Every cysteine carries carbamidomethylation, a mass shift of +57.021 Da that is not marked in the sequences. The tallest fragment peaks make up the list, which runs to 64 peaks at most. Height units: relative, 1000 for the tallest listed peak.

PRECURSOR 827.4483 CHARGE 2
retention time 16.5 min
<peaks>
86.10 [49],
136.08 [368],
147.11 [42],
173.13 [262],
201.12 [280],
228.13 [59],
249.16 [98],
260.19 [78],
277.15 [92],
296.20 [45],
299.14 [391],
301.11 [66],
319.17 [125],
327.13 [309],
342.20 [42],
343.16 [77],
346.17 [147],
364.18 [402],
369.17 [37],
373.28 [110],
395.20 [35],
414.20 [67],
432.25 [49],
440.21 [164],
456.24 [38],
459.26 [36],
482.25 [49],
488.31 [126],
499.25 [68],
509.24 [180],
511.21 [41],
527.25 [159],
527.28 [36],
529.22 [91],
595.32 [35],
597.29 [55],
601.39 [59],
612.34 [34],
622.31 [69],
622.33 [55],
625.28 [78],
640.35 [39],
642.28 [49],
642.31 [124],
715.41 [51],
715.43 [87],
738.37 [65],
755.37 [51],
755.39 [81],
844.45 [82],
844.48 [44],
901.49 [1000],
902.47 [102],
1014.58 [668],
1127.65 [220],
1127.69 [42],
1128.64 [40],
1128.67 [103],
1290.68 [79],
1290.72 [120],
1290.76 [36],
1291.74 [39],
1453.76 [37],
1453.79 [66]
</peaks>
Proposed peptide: SIYYLLGENLDLLK
Confidence in the match: near certain
Mods: none
Molecular formula: C78H124N16O23
Cleavages seen: 12 of 13
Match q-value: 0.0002
Protein match: Chaperone protein HtpG (htpG, P56116)
Residues: 430-443
Organism: Helicobacter pylori
Neutral mass: 1652.882 Da
Stretches of unproven order: S1-I2
Peak annotations: 86.10 -> Imm-L/I; 136.08 -> Imm-Y; 147.11 -> y1; 173.13 -> a2; 201.12 -> b2; 228.13 -> int NL; 249.16 -> int IY-CO; 260.19 -> y2; 277.15 -> int IY; 299.14 -> int YY-CO; 301.11 -> int GEN; 327.13 -> int YY; 342.20 -> int LDL; 343.16 -> int NLD; 346.17 -> b3-H2O; 364.18 -> b3; 373.28 -> y3; 414.20 -> int LGEN; 440.21 -> int IYY; 456.24 -> int NLDL; 488.31 -> y4; 509.24 -> b4-H2O; 527.25 -> b4; 601.39 -> y5; 612.34 -> a5; 622.33 -> b5-H2O; 640.35 -> b5; 715.43 -> y6; 844.48 -> y7; 901.49 -> y8; 1014.58 -> y9; 1127.65 -> y10; 1290.72 -> y11; 1453.79 -> y12

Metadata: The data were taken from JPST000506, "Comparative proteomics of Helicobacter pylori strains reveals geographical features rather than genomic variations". Sample conditions: organism: Helicobacter pylori. Enzymatic digestion was performed using trypsin.